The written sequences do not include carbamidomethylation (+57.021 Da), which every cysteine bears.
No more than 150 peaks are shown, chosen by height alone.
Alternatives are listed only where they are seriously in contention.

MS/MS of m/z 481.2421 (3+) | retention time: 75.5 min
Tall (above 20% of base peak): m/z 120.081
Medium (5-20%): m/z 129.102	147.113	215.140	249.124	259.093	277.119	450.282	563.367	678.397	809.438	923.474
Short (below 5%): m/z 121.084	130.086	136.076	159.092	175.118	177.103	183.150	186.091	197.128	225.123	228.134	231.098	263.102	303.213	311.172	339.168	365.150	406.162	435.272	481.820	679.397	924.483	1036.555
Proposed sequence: FEELNMDLFRK (prob. 99%)
PTMs: none; Molecular formula: C65H100N16O19S; Calculated mass: 1440.7071 Da; Intensity explained: 82%; Bonds covered: 9 of 10; Stretches of unproven order: F1-E2
Ion assignments: immonium F 120.081, immonium F 13C 121.084, y(1)-H2O 129.102, y(1)-NH3 130.086, y(1) 147.113, internal-LN 228.134, internal-EE-CO 231.098, a(2) 249.124, internal-EE 259.093, b(2) 277.119, y(2) 303.213, b(3) 406.162, y(3) 450.282, y(4) 563.367, y(5) 678.397, y(5) 13C 679.397, y(6) 809.438, y(7) 923.474, y(7) 13C 924.483, y(8) 1036.555

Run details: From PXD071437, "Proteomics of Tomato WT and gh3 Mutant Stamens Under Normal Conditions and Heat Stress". Species: Solanum lycopersicum. The sample: strain: Micro-Tom; material: stamens from 10 mm floral buds. Proteins were proteolysed with trypsin. The spectra were recorded on Q Exactive.